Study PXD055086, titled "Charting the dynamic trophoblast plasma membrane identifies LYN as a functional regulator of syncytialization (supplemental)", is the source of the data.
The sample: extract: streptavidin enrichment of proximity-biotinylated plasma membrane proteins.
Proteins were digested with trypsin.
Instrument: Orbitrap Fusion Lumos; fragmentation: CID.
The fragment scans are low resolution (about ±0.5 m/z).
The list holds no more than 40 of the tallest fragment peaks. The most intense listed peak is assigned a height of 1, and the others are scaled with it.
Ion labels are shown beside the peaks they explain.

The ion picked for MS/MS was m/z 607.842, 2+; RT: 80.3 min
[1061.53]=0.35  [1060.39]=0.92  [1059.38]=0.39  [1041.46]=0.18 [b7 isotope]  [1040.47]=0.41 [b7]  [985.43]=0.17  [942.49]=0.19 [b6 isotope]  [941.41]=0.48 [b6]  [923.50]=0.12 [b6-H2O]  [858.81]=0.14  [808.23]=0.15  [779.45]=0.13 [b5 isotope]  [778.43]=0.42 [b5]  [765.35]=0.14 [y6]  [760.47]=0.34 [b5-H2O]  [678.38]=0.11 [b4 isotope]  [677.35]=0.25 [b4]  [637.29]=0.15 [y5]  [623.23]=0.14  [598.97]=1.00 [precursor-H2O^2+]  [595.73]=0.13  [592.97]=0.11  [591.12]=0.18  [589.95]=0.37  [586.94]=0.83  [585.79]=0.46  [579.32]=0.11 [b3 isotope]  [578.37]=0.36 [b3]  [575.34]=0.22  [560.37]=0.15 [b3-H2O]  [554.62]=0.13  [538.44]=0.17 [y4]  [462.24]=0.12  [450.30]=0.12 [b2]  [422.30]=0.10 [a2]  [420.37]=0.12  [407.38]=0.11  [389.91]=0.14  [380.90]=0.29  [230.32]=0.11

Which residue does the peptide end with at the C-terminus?
That is arginine (R).

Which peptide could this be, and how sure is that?
[+229.1629]-GYQVTYVR - confident

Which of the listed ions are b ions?
b2, b3, b4, b5, b6 and b7.